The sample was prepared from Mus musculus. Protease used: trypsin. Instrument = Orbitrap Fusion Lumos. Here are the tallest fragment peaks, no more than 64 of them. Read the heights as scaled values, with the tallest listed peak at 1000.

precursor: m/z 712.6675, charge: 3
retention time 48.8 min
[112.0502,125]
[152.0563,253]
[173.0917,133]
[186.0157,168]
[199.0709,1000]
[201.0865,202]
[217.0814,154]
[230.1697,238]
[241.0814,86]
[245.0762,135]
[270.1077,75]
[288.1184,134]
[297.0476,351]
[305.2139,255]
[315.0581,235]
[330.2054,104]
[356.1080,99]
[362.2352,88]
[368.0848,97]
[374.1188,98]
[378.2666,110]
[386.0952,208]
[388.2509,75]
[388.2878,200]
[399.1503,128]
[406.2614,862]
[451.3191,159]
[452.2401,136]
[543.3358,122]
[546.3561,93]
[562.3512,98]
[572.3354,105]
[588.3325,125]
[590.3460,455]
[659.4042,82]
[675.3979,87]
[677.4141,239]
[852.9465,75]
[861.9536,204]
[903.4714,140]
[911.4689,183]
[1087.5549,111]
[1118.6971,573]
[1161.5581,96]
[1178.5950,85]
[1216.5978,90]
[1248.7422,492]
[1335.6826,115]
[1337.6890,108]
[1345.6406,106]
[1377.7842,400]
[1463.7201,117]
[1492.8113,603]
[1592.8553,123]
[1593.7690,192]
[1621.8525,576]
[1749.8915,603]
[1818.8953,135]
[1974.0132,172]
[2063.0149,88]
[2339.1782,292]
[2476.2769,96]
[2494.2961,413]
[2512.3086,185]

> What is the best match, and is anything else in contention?
1. [+304.2071]-TPSPK[+304.2071]EEDEEAES[+79.9663] (99%)

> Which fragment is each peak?
y1 (186.0157); y2-H3PO4 (217.0814); y3-H3PO4 (288.1184); y2-H2O (297.0476); intact tag (305.2139); y2 (315.0581); EED-H2O internal (356.1080); y3-H2O (368.0848); EED internal (374.1188); a1 (378.2666); y3 (386.0952); b1 (406.2614); a3 (562.3512); b3-H2O (572.3354); b3 (590.3460); PK[+304.2071]E internal (659.4042); PK[+304.2071]EED internal (903.4714); b11++ (911.4689); b6 (1248.7422); b7 (1377.7842); b8 (1492.8113); b9 (1621.8525)

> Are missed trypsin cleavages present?
Total missed: 1 (after K5).

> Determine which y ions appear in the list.
y1, y2 and y3.

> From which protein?
Nuclear ubiquitous casein and cyclin-dependent kinase substrate 1 (Nucks1, Q80XU3), residues 202 to 214.

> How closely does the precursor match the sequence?
From the calculated m/z, 712.6674, an error of +0.1 ppm follows.